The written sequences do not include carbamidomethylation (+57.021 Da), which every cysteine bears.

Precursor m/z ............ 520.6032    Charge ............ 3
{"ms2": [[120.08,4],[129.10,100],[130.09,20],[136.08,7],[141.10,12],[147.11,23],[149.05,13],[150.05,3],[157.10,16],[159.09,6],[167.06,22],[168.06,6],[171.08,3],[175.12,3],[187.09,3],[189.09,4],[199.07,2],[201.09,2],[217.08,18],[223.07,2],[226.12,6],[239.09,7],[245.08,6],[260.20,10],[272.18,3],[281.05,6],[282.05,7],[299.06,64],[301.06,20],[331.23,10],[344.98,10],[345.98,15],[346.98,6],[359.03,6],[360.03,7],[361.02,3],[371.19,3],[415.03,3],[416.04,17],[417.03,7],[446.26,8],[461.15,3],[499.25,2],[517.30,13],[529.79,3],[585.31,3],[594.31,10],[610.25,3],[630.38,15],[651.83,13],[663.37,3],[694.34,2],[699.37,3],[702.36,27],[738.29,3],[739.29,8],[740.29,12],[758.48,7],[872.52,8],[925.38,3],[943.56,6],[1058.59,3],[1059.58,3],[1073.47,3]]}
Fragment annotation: 147.11 [y1], 260.20 [y2], 331.23 [y3], 446.26 [y4], 517.30 [y5], 630.38 [y6], 758.48 [y7], 872.52 [y8], 943.56 [y9], 1058.59 [y10], 529.79 [y10^2], 594.31 [y11^2], 651.83 [y12^2], 702.36 [y13^2], 157.10 [b2], 585.31 [y11-18^2], 129.10 [a2], 189.09 [int. TD-28], 199.07 [int. TD-18], 217.08 [int. TD], 245.08 [int. DE], 371.19 [int. LADA], 461.15 [int. TDED]
Call: GVTDEDANKLADALK - 99%
Precursor error: +2.5 ppm | Explained intensity: 48% | Backbone bonds with an ion: 13 of 14 | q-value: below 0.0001 | Neutral mass: 1558.788 Da | Residues the ladder does not order: G1-V2

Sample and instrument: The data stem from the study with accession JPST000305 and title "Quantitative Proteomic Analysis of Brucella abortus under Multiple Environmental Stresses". Species sampled: Brucella abortus. Sample conditions: strain: 104-M; material: cells. The digest was prepared with trypsin. Mass spectrometer: Q Exactive.